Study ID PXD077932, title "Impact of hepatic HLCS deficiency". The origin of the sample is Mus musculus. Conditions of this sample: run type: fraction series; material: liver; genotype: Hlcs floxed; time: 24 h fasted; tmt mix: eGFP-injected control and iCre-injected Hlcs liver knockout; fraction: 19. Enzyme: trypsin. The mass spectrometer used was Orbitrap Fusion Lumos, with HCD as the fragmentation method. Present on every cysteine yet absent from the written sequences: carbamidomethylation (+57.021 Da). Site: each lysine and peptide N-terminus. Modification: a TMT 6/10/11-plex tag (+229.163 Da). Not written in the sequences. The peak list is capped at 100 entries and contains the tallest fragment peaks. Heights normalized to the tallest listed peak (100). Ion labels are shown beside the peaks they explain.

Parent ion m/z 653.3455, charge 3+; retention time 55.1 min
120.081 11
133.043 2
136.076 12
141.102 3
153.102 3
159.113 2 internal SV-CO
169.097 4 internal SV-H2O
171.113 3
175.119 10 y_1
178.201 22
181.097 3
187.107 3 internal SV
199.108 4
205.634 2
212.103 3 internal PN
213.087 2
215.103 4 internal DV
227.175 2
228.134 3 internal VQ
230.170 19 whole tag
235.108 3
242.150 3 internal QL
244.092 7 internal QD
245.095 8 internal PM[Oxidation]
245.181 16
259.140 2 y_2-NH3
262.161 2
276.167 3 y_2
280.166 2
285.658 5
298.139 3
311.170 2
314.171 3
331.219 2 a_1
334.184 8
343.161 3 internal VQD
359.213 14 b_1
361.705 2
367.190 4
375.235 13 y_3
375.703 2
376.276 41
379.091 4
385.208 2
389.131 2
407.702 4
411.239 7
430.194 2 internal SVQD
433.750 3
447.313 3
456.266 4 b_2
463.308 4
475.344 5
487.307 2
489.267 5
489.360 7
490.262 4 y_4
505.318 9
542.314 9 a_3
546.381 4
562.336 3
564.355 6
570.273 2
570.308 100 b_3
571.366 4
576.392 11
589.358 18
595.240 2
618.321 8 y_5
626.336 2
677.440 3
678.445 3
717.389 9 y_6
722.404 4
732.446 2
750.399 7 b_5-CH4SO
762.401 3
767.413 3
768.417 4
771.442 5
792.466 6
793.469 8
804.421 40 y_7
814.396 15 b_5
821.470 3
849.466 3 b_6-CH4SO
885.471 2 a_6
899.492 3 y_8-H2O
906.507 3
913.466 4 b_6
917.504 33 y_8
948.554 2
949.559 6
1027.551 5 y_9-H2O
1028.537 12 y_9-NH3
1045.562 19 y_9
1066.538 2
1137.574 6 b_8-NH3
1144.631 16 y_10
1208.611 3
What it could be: {"EPNPM[Oxidation]VQLSVQDVTR": "confident, 99%"}
PTMs: oxidation on M5
Elemental formula: C80[13C]4H141N22[15N]O28S
Theoretical neutral mass: 1957.0142 Da
Precursor error: +0.3 ppm
Share of listed intensity explained: 55%
Bond coverage: 13 of 14
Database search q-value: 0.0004
Source protein: Extended synaptotagmin-1 (Esyt1, Q3U7R1)
Species: Mus musculus
Residues the ladder does not order: P4-M5